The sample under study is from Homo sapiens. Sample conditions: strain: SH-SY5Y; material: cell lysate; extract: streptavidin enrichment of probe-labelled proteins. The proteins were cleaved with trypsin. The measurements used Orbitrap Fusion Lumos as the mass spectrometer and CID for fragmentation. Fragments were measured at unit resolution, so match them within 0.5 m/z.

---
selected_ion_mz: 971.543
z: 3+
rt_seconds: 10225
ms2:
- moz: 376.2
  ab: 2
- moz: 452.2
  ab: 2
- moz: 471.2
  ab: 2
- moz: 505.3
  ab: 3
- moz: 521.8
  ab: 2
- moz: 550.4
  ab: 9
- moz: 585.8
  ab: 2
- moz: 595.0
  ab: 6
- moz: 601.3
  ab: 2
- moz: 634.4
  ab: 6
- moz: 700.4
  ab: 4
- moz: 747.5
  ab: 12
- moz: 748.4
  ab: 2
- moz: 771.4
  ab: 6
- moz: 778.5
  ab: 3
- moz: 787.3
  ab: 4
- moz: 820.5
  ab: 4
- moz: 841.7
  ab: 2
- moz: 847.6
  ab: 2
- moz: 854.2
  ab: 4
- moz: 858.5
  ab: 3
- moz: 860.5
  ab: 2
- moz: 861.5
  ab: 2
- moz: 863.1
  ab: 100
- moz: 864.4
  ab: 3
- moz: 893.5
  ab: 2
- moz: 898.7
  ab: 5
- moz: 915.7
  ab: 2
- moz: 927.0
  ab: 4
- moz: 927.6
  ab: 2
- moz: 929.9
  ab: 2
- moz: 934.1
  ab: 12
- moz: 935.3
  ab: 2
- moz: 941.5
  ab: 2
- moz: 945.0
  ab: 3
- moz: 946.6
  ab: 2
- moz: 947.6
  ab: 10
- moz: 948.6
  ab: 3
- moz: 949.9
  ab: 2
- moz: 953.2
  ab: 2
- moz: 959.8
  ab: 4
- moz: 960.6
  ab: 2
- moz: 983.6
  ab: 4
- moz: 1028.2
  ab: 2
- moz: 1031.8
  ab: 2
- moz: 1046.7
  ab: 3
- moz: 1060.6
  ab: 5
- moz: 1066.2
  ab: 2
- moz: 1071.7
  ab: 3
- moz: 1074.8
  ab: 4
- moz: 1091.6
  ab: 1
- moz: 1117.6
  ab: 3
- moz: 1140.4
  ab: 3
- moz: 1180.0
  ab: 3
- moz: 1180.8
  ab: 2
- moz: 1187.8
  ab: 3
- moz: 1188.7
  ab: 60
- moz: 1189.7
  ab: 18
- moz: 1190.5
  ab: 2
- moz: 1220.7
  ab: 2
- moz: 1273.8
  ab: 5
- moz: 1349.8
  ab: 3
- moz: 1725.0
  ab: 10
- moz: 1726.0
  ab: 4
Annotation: 505.3 = y2, 634.4 = y3, 747.5 = y4, 947.6 = y6, 1046.7 = y7, 1273.8 = y9, 1725.0 = y13, 863.1 = y13^2, 898.7 = y14^2, 927.0 = y15^2, 1071.7 = y18^2, 700.4 = b5, 771.4 = b6, 858.5 = b7, 1060.6 = b9, 1117.6 = b10, 1188.7 = b11, 820.5 = b15^2, 934.1 = b17^2, 983.6 = b18^2, 1140.4 = b21^2, 854.2 = y13-H2O^2, 550.4 = b10-H2O^2, 1074.8 = b20-H2O^2, 748.4 = y4 isotope, 948.6 = y6 isotope, 1189.7 = b11 isotope, 1726.0 = y13 isotope
Sequences that fit:
#1 (tmt)-AVNSVASTTGAPPWANLVSILEEK(tmt) 99%
PTMs: a TMT 6/10/11-plex tag on the N-terminus and a TMT 6/10/11-plex tag on K24; Share of listed intensity explained: 79%; Bond coverage: 12 of 23; Source protein: FH1/FH2 domain-containing protein 1 (FHOD1, Q9Y613); Taxon: Homo sapiens; Measured neutral mass: 2911.607 Da; Residues the ladder does not order: A1-V5, P12-A15, N16-L17, S19-I20, E23-K24